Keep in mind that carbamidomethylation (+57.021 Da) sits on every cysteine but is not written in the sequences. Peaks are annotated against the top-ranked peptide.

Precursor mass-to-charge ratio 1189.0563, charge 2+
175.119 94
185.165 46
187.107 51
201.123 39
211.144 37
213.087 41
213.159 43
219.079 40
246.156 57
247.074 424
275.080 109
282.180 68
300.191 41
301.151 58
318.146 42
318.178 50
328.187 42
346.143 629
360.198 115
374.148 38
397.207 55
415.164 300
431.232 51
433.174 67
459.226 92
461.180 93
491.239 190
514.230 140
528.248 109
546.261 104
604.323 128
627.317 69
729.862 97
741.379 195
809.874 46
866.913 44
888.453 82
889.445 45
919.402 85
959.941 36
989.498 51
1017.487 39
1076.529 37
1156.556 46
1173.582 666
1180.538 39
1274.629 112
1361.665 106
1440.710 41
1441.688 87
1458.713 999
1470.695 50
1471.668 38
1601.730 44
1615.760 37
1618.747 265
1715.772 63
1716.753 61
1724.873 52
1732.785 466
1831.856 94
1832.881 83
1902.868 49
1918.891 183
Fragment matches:
  1458.713 y13
  1173.582 y10
  346.143 b3
  1732.785 y15
  247.074 b2
  1618.747 y14
  741.379 y6
  491.239 y4
  1918.891 y17
  604.323 y5
  360.198 y3
  1274.629 y11
  275.080 NC internal
  528.248 b5-H2O
  1361.665 y12
  546.261 b5
  729.862 y13 2+
  1831.856 y16
  175.119 y1
  461.180 SVNC internal
  459.226 b4
  1441.688 y13-NH3
  919.402 b8
  888.453 y7
  627.317 b6-H2O
  282.180 VIS-H2O internal
  1715.772 y15-NH3
  301.151 SVN internal
  246.156 y2
  989.498 y8
  187.107 SV internal
  431.232 a4
  809.874 y14 2+
  185.165 VI-CO internal
  1156.556 y10-NH3
  1601.730 y14-NH3
  213.159 VI internal
  328.187 DVI internal
  318.146 a3
  1440.710 y13-H2O
  300.191 VIS internal
  219.079 a2
  1180.538 p-NH3 2+
  201.123 IS internal
  374.148 VNC internal
  1076.529 y9
  959.941 y17 2+
Leading candidate: MDVISVNCPSTPSTFHLMNAR, probability 0.99
PTMs: only the fixed ones | Calculated mass: 2376.1025 Da | Mass error: -1.9 ppm | Cleavages seen: 19 of 20 | Taxon: Ruegeria pomeroyi | Measured neutral mass: 2376.098 Da | Residues the ladder does not order: M1-D2

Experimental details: Species in the dataset: Alteromonas macleodii and Ruegeria pomeroyi DSS-3. Experimental condition: strain: DSS-3; material: cells; medium: glucose + acetate. Enzyme: trypsin. Data were collected on Orbitrap Fusion.